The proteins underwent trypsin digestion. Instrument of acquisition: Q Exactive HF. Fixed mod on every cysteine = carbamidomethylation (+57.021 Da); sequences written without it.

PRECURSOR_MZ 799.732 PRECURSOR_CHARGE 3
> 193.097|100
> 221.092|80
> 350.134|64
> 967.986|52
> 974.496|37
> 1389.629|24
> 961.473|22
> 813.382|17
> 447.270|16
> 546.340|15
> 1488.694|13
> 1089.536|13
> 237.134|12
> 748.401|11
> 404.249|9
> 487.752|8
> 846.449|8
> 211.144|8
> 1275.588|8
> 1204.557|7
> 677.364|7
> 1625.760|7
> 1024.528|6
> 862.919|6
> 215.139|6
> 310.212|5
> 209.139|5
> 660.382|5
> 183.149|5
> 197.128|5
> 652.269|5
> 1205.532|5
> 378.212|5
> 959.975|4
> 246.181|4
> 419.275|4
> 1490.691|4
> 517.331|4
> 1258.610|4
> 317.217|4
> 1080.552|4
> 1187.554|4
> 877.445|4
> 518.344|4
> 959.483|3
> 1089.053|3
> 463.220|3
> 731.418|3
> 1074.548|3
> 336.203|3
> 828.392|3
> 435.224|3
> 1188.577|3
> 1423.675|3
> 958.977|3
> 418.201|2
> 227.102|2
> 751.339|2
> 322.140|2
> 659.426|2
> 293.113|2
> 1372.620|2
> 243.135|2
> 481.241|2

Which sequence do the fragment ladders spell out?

In neutral form, the 3+ precursor at m/z 799.732 has a mass of 2396.174 Da.

y series, reading in from the C-terminus, initial value water plus a proton (19.018):
y2 246.181: +227.163 = a mass that would fit K + V
y3 317.217: +71.036 = A
y4 404.249: +87.032 = S
y5 517.331: +113.082 = L/I
y6 677.364: +160.033 = C(+57.02)
y7 748.401: +71.037 = A
y8 877.445: +129.044 = E
y9 974.496: +97.051 = P
y11 1204.557: +230.061 = a mass that would fit D + D
y12 1275.588: +71.031 = A
y13 1389.629: +114.041 = N
y14 1488.694: +99.065 = V
y15 1625.760: +137.066 = H
Difference between MH+ and the last y ion: 771.42 = a stretch that the mass alone does not identify

The b ladder begins at 1.007 (a proton) and is read from the N-terminus:
b2 221.092: +220.085 = a mass that would fit G + Y
b3 350.134: +129.042 = E
b4 463.220: +113.086 = L/I
b ion 1423.675: +960.455 = a stretch that the mass alone does not identify

Across the two ladders, b 463.220 to the complement of y 1625.760: 309.21 = a stretch that the mass alone does not identify

These steps get as far as <220.085>EL<309.21>HVNA<230.061>PEACLSA<227.163>, leaving the gaps open. Read L as L or I.

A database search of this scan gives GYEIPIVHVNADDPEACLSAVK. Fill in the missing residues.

The gap of 220.085 is GY, calculated 220.085.
The gap of 309.21 is PIV, calculated 309.205.
The gap of 230.061 is DD, calculated 230.054.
The gap of 227.163 is VK, calculated 227.163.
Calculated mass 2396.168 Da; observed 2396.174 Da.

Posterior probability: 0.99
Assigned peaks:
246.181 → y2
317.217 → y3
404.249 → y4
517.331 → y5
677.364 → y6
748.401 → y7
877.445 → y8
974.496 → y9
487.752 → y9²⁺
1204.557 → y11
1275.588 → y12
1389.629 → y13
1488.694 → y14
1625.760 → y15
813.382 → y15²⁺
862.919 → y16²⁺
967.986 → y18²⁺
1024.528 → y19²⁺
1089.053 → y20²⁺
221.092 → b2
350.134 → b3
463.220 → b4
1423.675 → b13
958.977 → y18-H2O²⁺
193.097 → a2
322.140 → a3
435.224 → a4
183.149 → int IP-CO
209.139 → int VH-CO
211.144 → int IP
215.139 → int EI-CO
227.102 → int PE
237.134 → int VH
243.135 → int EI
293.113 → int YE
310.212 → int PIV
336.203 → int VHV
447.270 → int PIVH
546.340 → int PIVHV
660.382 → int PIVHVN
959.483 → y18-H2O²⁺ iso1